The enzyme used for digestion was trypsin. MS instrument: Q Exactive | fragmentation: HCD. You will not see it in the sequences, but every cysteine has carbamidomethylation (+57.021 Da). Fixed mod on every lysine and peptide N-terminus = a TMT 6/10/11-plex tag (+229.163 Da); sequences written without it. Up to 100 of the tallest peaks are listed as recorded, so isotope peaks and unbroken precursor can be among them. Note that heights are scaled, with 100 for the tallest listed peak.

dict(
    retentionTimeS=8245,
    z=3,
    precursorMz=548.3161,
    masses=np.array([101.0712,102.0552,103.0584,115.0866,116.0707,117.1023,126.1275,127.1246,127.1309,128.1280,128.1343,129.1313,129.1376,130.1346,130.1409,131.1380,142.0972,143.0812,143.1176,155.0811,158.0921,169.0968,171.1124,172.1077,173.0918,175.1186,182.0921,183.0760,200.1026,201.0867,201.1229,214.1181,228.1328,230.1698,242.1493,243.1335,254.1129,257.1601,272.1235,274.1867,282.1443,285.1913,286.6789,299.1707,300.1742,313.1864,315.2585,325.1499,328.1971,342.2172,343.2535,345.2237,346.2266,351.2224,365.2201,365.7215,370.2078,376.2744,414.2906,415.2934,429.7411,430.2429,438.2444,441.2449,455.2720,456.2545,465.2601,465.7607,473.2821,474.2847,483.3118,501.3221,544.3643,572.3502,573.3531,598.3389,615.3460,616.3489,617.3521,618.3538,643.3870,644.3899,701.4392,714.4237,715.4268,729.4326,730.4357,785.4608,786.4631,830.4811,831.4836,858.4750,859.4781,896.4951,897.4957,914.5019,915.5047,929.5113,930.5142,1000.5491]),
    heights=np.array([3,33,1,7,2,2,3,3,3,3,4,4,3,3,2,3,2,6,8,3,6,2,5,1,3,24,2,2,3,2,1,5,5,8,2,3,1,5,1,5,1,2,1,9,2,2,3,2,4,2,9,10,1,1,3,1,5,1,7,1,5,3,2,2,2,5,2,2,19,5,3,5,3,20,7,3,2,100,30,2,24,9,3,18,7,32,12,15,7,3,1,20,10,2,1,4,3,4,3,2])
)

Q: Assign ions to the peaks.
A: {"175.12": "y1 +R", "274.19": "y2 +V", "345.22": "y3 +A", "473.28": "y4 +Q", "572.35": "y5 +V", "286.68": "y5++", "643.39": "y6 +A", "714.42": "y7 +A", "785.46": "y8 +A", "914.50": "y9 +E", "343.25": "b1 +L", "414.29": "b2 +A", "501.32": "b3 +S", "616.35": "b4 +D", "729.43": "b5 +I", "858.48": "b6 +E", "929.51": "b7 +A", "1000.55": "b8 +A", "158.09": "y1-NH3", "257.16": "y2-NH3", "328.20": "y3-NH3", "455.27": "y4-H2O", "456.25": "y4-NH3", "896.50": "y9-H2O", "483.31": "b3-H2O", "598.34": "b4-H2O", "315.26": "a1", "701.44": "a5", "830.48": "a6", "115.09": "AA-CO internal", "143.08": "AA internal", "143.12": "AV-CO internal", "171.11": "AV internal", "172.11": "QA-CO internal", "173.09": "EA-CO internal", "183.08": "EA-H2O internal", "200.10": "QA internal", "201.09": "EA internal", "214.12": "AAA internal", "228.13": "VQ internal", "242.15": "AAV internal", "243.13": "IE internal", "254.11": "EAA-H2O internal", "272.12": "EAA internal", "299.17": "AVQ internal", "313.19": "AAAV internal", "370.21": "AAVQ internal", "101.07": "Q immonium", "102.06": "E immonium", "230.17": "tag ion", "126.13": "reporter ion", "127.12": "reporter ion", "127.13": "reporter ion", "128.13": "reporter ion", "128.13": "reporter ion", "129.13": "reporter ion", "129.14": "reporter ion", "130.13": "reporter ion", "130.14": "reporter ion", "131.14": "reporter ion", "103.06": "E immonium isotope", "300.17": "AVQ internal isotope", "346.23": "y3 isotope", "415.29": "b2 isotope", "474.28": "y4 isotope", "573.35": "y5 isotope", "617.35": "b4 isotope", "618.35": "b4 2nd isotope", "644.39": "y6 isotope", "715.43": "y7 isotope", "730.44": "b5 isotope", "786.46": "y8 isotope", "831.48": "a6 isotope", "859.48": "b6 isotope", "897.50": "y9-H2O isotope", "915.50": "y9 isotope", "930.51": "b7 isotope"}

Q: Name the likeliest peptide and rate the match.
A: LASDIEAAAVQAVR, very high, 99%